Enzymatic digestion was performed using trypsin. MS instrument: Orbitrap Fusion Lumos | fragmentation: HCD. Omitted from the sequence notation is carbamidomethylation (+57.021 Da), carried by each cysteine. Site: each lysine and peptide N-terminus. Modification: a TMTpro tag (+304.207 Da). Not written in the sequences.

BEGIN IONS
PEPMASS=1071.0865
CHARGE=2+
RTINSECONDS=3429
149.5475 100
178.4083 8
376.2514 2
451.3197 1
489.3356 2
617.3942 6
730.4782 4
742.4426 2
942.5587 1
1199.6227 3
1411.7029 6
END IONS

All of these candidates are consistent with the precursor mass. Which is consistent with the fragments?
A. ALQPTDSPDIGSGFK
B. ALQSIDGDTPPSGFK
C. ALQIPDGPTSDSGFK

C, sequence ALQIPDGPTSDSGFK.

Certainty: near certain
Peak assignments: 1411.70 (y11), 617.39 (b3), 730.48 (b4), 1199.62 (y9), 376.25 (b1), 742.44 (y4), 489.34 (b2), 451.32 (y1), 942.56 (b6)